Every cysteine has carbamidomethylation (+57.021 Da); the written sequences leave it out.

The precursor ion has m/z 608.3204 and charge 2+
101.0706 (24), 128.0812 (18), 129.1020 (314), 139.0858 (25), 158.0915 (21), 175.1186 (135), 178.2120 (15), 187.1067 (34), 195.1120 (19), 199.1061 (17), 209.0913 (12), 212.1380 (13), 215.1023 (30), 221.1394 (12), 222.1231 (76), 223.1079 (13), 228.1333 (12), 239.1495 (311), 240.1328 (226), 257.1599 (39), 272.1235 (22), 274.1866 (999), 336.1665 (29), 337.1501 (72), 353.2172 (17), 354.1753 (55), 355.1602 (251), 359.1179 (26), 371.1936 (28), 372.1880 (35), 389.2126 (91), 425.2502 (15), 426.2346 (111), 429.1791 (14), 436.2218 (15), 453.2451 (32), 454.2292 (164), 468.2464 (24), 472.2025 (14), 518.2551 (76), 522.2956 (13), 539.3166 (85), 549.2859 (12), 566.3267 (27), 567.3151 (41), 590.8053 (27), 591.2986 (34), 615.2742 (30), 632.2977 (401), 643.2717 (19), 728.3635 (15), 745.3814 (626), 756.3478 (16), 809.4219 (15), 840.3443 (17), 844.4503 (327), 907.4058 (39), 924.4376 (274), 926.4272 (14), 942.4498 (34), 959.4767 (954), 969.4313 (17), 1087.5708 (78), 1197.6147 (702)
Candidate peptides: {"QKDVLNEDVR": "very high, 99%"}
Calculated mass: 1214.6255 Da
Mass error: +0.6 ppm
Bonds covered: 9 of 9
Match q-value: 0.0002
Residues the ladder does not order: none
Peak identities: 101.07 is a1; 158.09 is y1-NH3; 175.12 is y1; 187.11 is int. DV-CO; 215.10 is int. DV; 228.13 is int. LN; 239.15 is b2-H2O; 240.13 is b2-NH3; 257.16 is b2; 274.19 is y2; 354.18 is b3-H2O; 355.16 is b3-NH3; 359.12 is int. NED; 372.19 is b3; 389.21 is y3; 453.25 is b4-H2O; 454.23 is b4-NH3; 472.20 is int. LNED; 518.26 is y4; 566.33 is b5-H2O; 567.32 is b5-NH3; 615.27 is y5-NH3; 632.30 is y5; 745.38 is y6; 844.45 is y7; 924.44 is b8-H2O; 942.45 is b8; 959.48 is y8; 1087.57 is y9

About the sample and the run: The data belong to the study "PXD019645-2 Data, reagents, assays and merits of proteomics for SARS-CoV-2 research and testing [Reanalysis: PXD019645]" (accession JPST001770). The sample was digested using trypsin. What were the spectra measured on? Orbitrap Fusion Lumos.